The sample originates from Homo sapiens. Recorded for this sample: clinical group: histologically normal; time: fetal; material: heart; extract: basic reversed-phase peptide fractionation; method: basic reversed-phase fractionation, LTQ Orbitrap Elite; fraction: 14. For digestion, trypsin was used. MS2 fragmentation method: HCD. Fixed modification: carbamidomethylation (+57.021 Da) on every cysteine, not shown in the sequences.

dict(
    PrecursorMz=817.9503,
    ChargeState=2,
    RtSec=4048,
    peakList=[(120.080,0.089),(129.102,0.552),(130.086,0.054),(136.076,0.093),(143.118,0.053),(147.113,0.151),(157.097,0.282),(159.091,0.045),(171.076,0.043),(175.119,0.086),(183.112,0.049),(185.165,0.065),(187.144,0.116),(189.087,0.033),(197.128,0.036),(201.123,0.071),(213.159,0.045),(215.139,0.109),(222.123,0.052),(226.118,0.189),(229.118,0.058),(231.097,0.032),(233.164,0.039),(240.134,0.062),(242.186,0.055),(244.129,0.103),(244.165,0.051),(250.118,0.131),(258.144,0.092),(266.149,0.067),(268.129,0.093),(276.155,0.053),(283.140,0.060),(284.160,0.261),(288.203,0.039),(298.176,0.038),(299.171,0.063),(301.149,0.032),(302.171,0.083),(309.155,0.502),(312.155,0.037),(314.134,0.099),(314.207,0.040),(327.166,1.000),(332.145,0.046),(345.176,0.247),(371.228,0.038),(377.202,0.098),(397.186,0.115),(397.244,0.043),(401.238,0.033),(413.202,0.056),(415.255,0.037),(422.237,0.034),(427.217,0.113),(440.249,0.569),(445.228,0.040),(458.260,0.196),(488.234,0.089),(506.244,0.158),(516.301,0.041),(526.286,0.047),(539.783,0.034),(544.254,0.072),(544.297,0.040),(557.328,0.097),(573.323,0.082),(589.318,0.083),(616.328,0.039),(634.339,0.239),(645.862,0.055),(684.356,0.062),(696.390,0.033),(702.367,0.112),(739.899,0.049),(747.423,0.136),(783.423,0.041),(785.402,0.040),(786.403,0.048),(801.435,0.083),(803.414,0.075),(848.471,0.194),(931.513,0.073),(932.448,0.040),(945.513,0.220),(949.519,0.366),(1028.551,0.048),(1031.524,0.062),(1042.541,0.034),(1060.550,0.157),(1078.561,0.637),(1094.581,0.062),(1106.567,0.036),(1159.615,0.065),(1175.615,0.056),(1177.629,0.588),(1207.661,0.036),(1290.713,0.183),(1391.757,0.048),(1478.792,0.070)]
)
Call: (+43.01)-LSTLVETTLKETEK - 99%
Modifications: carbamylation on the N-terminus; Elemental formula: C70H123N17O27; Monoisotopic mass: 1633.8774 Da; Precursor mass error: +5.3 ppm; Matched intensity: 71%; Organism: Homo sapiens
Explained peaks: 129.102 is a1; 130.086 is y1-NH3; 147.113 is y1; 157.097 is b1; 171.076 is int(ST-H2O); 185.165 is int(LV-CO); 187.144 is int(TL-CO); 189.087 is int(ST); 197.128 is int(TL-H2O); 201.123 is int(VE-CO); 213.159 is int(LV); 215.139 is int(TL); 226.118 is b2-H2O; 229.118 is int(VE); 231.097 is int(ET); 242.186 is int(LK); 244.129 is b2; 258.144 is y2-H2O; 276.155 is y2; 284.160 is int(STL-H2O); 302.171 is int(STL); 314.134 is int(ETT-H2O); 314.207 is int(TLV); 327.166 is b3-H2O; 332.145 is int(ETT); 345.176 is b3; 371.228 is int(LKE); 377.202 is y3; 401.238 is int(STLV); 440.249 is b4-H2O; 445.228 is int(ETTL); 458.260 is b4; 488.234 is y4-H2O; 506.244 is y4; 539.783 is y9^2; 557.328 is b5; 589.318 is y10^2; 616.328 is y5-H2O; 634.339 is y5; 645.862 is y11^2; 696.390 is y12^2; 739.899 is y13^2; 747.423 is y6; 848.471 is y7; 931.513 is y8-H2O; 949.519 is y8; 1060.550 is y9-H2O; 1078.561 is y9; 1159.615 is y10-H2O; 1177.629 is y10; 1290.713 is y11; 1391.757 is y12; 1478.792 is y13